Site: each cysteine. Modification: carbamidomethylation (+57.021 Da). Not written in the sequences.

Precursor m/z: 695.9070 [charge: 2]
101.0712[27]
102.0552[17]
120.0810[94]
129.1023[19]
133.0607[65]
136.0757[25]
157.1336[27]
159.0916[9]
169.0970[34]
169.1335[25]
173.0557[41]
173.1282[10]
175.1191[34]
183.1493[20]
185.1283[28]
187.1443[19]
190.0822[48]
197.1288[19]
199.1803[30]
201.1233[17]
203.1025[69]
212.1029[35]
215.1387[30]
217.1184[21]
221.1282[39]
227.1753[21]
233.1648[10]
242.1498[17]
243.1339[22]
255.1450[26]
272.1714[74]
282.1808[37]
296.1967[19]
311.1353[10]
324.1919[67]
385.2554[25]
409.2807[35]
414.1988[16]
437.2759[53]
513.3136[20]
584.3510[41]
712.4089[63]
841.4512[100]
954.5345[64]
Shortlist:
* [-17.0265]-QVLLLEQAQLPR | 99%
Monoisotopic mass: 1389.7980 Da
Mass error: +1.0 ppm
Bonds covered: 9 of 11
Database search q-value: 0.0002
Protein's organism: Synechococcus elongatus
Stretches of unproven order: Q1-L3
Fragment annotation: 841.4512 y7; 272.1714 y2; 324.1919 b3; 954.5345 y8; 712.4089 y6; 437.2759 b4; 584.3510 y5; 409.2807 a4; 175.1191 y1; 101.0712 imm(Q); 255.1450 y2-17; 385.2554 y3; 513.3136 y4; 296.1967 a3; 102.0552 imm(E)

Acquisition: Organism(s): Synechococcus elongatus PCC 7942 = FACHB-805. The sample: strain: PCC 7942; material: isolated thylakoid membranes; genotype: wild type; medium: BG11; treatment: growth light (40 µmol photons m-2 s-1); time: 14 days. Proteins were digested with trypsin. Tandem mass spectra were obtained on Q Exactive.